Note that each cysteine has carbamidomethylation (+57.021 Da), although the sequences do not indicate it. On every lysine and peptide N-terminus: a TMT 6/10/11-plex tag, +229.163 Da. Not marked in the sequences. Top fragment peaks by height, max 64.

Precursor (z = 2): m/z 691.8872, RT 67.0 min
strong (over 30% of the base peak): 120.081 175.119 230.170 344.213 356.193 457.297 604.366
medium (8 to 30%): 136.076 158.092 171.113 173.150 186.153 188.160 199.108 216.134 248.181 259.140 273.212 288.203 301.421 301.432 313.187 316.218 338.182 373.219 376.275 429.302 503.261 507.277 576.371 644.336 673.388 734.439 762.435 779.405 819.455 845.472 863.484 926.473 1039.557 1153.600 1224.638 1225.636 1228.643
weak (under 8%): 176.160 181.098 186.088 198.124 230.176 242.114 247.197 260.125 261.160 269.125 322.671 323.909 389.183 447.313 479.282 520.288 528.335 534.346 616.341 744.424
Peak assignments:
175.119	y1
373.219	y3
520.288	y4
779.405	y7
926.473	y8
1039.557	y9
344.213	b1
457.297	b2
604.366	b3
762.435	b5
863.484	b6
158.092	y1-17
259.140	y2-17
356.193	y3-17
503.261	y4-17
673.388	b4-18
744.424	b5-18
845.472	b6-18
316.218	a1
429.302	a2
576.371	a3
734.439	a5
171.113	internal PT-28
181.098	internal PT-18
199.108	internal PT
242.114	internal SAT-18
260.125	internal SAT
261.160	internal LF
120.081	imm. F
230.170	cleaved tag
Proposed peptide: NLFSATFPTR [very strong, 99%]
Formula: C61[13C]4H100N15[15N]O17; Precursor mass error: +3.0 ppm; Matched intensity: 67%; Bond coverage: 7 of 9; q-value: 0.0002

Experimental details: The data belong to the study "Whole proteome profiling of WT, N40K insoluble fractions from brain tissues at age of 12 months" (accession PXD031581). Organism(s): Mus musculus. Sample conditions: run type: fraction series; material: hippocampus; time: 12 months of age; extract: RIPA-insoluble fraction (8 M urea, 2% SDS); tmt mix: wild type and N40K transgenic; fraction: 33. Proteins were digested with trypsin. Acquisition details: instrument Q Exactive HF, fragmentation HCD.